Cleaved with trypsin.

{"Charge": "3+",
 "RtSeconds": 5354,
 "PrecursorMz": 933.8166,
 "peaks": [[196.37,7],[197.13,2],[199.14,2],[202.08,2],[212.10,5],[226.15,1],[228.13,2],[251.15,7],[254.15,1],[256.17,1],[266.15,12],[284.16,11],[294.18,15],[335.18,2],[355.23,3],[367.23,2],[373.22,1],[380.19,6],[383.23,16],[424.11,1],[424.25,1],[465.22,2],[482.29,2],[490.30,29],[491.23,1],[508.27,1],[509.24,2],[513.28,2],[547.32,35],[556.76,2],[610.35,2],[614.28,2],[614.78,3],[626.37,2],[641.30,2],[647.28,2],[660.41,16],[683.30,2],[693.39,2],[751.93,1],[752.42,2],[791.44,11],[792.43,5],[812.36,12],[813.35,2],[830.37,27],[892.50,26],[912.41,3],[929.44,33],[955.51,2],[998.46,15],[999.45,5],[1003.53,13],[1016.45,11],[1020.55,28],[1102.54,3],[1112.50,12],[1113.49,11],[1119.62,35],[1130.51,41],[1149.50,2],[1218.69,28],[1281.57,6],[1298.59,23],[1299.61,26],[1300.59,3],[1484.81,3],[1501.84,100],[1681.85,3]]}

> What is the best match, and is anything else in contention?
LHEESSFVSNPAPSVVVQTMLGPVFK
Confidence: very strong, 99%

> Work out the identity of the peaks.
mz,ion
294.18,y2+
197.13,y3++
490.30,y4+
547.32,y5+
660.41,y6+
791.44,y7+
892.50,y8+
1020.55,y9+
1119.62,y10+
1218.69,y11+
1501.84,y14+
251.15,b2+
380.19,b3+
509.24,b4+
683.30,b6+
830.37,b7+
929.44,b8+
465.22,b8++
1016.45,b9+
1130.51,b10+
614.28,b11++
1298.59,b12+
1003.53,y9-NH3+
1484.81,y14-NH3+
812.36,b7-H2O+
998.46,b9-H2O+
1112.50,b10-H2O+
1113.49,b10-NH3+
556.76,b10-H2O++
1281.57,b12-NH3+
199.14,internal-VV
202.08,internal-SN
212.10,internal-NP
228.13,internal-VQ
254.15,internal-GPV
266.15,internal-PAP
284.16,internal-PSV
367.23,internal-LGPV
383.23,internal-PSVV
482.29,internal-PSVVV
610.35,internal-PSVVVQ

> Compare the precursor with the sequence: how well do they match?
Computed m/z 933.8177, giving -1.2 ppm error.

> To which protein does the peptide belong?
Translation elongation factor IF5A C-terminal domain-containing protein (SMACR_01601, A0A8S8ZZ67), residues 79 to 104.

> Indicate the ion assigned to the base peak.
Assignment for m/z 1501.84: y14+, i.e. the last 14 residues (PSVVVQTMLGPVFK), charge 1+.